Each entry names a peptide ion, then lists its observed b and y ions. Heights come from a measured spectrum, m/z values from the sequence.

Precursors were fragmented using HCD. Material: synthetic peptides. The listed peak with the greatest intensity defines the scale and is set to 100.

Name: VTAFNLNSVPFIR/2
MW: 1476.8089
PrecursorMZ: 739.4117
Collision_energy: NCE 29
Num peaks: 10
201.123 9 b2
272.160 3 b3
419.229 5 b4
533.272 5 b5
646.356 100 b6
832.468 78 y7
945.552 29 y8
1059.595 38 y9
1206.663 15 y10
1277.700 11 y11

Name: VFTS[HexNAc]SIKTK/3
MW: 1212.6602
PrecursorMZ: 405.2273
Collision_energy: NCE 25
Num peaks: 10
147.113 14 y1
247.144 100 b2
248.160 15 y2
348.192 16 b3
376.255 27 y3
484.269 19 y7++
489.340 16 y4
557.803 24 y8++
576.372 40 y5
866.483 3 y6

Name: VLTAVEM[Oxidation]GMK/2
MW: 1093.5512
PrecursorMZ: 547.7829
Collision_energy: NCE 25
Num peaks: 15
147.113 3 y1
213.160 47 b2
314.207 10 b3
335.175 2 y3
355.664 2 y6++
385.245 4 b4
441.707 21 y8++
482.210 4 y4
484.313 2 b5
498.249 6 y9++
611.253 16 y5
710.321 24 y6
781.358 24 y7
882.406 100 y8
995.490 6 y9

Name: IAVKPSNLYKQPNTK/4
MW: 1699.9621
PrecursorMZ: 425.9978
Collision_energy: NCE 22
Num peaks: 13
185.128 8 b2
358.208 1 y6++
439.740 5 y7++
459.256 5 y4
473.265 8 y12+++
496.282 2 y8++
506.288 24 y13+++
529.967 100 y14+++
587.315 2 y5
645.346 44 y11++
709.394 7 y12++
710.420 4 b7
715.410 2 y6

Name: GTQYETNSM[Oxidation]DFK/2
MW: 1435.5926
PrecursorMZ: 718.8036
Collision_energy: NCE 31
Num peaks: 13
147.113 16 y1
159.076 15 b2
287.135 33 b3
294.181 40 y2
409.208 17 y3
450.198 12 b4
556.244 14 y4
643.276 39 y5
757.319 42 y6
858.366 100 y7
987.409 86 y8
1150.472 86 y9
1278.531 4 y10

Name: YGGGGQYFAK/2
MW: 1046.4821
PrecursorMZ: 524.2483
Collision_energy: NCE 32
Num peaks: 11
147.113 13 y1
218.150 15 y2
221.092 30 b2
278.114 6 b3
365.218 16 y3
528.282 11 y4
656.340 7 y5
713.362 11 y6
770.383 11 y7
827.405 40 y8
884.426 100 y9

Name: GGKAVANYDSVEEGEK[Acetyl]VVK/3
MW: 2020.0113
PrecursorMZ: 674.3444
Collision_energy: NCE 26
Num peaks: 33
147.113 19 y1
243.145 2 b3
246.181 11 y2
314.182 4 b4
345.250 8 y3
351.213 3 y6++
381.201 2 b8++
413.251 21 b5
415.735 3 y7++
438.714 5 b9++
480.256 4 y8++
482.230 12 b10++
484.288 11 b6
515.355 12 y4
529.790 4 y9++
573.306 1 y10++
596.286 3 b12++
598.331 14 b7
644.398 8 y5
660.807 1 b13++
701.419 56 y6
761.394 7 b8
830.462 61 y7
838.892 4 b16++
876.421 15 b9
888.426 4 b17++
959.504 100 y8
963.453 26 b10
1058.573 12 y9
1062.521 16 b11
1145.605 15 y10
1191.564 8 b12
1260.632 5 y11

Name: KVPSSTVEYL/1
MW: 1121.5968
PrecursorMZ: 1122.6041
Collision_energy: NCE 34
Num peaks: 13
132.102 4 y1
228.171 10 b2
295.165 12 y2
325.223 4 b3
412.255 8 b4
424.208 5 y3
499.287 6 b5
600.335 14 b6
699.404 26 b7
828.446 34 b8
895.441 100 y8
991.509 21 b9
994.509 6 y9

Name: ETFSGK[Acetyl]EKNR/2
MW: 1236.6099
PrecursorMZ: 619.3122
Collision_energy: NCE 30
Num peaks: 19
175.119 11 y1
231.098 21 b2
289.162 17 y2
358.706 2 y5++
378.166 4 b3
387.217 14 y6++
417.257 22 y3
430.733 40 y7++
465.198 1 b4
504.267 100 y8++
546.299 29 y4
554.791 49 y9++
692.325 2 b6
716.405 16 y5
773.426 57 y6
860.458 84 y7
949.463 1 b8
1007.527 49 y8
1063.505 5 b9